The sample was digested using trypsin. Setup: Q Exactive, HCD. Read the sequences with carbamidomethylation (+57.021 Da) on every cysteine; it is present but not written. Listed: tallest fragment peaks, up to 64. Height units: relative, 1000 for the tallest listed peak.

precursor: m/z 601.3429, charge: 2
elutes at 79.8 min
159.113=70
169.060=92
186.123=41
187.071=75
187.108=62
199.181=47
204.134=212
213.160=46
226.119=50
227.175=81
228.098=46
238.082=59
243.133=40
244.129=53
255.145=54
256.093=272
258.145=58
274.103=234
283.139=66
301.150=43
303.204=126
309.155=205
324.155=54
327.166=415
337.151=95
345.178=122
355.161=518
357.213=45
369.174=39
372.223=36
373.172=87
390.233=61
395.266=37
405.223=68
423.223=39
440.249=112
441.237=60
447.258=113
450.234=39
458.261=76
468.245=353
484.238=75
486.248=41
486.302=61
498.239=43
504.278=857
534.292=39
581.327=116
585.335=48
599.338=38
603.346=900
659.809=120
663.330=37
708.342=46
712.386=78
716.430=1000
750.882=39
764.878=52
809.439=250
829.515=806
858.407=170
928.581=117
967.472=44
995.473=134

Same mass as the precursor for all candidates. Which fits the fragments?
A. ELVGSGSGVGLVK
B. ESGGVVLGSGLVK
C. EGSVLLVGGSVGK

Option C: EGSVLLVGGSVGK. Totals of matched b and y ions: 3 for A, 2 for B and 13 for C.

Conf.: 0.99
Annotated peaks: 716.43 -> y8, 603.35 -> y7, 504.28 -> y6, 829.52 -> y9, 355.16 -> b4-H2O, 468.25 -> b5-H2O, 256.09 -> b3-H2O, 274.10 -> b3, 204.13 -> y2, 303.20 -> y3, 345.18 -> a4, 928.58 -> y10, 581.33 -> b6-H2O, 447.26 -> y5, 169.06 -> b2-H2O, 373.17 -> b4, 227.18 -> internal-LL, 187.07 -> b2, 187.11 -> y2-NH3, 390.23 -> y4, 244.13 -> y6-NH3(2+), 585.34 -> y7-H2O, 199.18 -> internal-LL-CO, 213.16 -> internal-VL, 357.21 -> internal-GSVL, 301.15 -> internal-VGGS, 186.12 -> y2-H2O, 599.34 -> b6, 372.22 -> y4-H2O
Probable co-eluting peptide: DRDPLFGGHPPEPIEK (3+, m/z 601.97): 712.39 -> y6, 809.44 -> y7, 858.41 -> b8, 995.47 -> b9